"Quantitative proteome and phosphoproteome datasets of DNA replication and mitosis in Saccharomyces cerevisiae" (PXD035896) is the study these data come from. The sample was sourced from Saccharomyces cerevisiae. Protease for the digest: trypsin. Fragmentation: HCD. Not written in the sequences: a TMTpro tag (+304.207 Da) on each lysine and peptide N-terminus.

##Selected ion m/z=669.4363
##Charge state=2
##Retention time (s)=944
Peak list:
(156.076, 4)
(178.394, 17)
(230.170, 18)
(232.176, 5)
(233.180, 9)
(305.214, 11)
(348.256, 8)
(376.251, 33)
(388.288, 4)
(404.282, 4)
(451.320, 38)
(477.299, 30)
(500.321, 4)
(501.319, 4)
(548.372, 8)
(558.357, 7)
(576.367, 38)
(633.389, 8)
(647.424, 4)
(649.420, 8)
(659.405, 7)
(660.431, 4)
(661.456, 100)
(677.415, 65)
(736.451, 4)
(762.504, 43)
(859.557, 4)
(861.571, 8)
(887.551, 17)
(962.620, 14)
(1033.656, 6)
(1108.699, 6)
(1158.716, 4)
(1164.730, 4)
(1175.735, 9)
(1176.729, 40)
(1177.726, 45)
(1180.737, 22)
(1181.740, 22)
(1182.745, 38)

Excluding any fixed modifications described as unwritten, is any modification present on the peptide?
Negative.

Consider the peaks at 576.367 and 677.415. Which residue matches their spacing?
Measured gap 101.048 versus residue mass 101.048: a match to threonine (T).

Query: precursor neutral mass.
Evaluating 2 × (m/z − 1.00728) gives 1336.858 Da.

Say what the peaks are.
cleaved tag: 305.214
a1: 348.256
b1: 376.251
y1: 451.320
b2: 477.299
a3: 548.372
b3-H2O: 558.357
b3: 576.367
a4: 649.420
b4-H2O: 659.405
prec-H2O²⁺: 660.431
y3: 661.456
b4: 677.415
y4: 762.504
a6: 859.557
y5: 861.571
b6: 887.551
y6: 962.620

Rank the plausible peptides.
ATVTPIK (near certain)

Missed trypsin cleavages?
No site was missed.

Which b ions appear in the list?
b1, b2, b3, b4 and b6.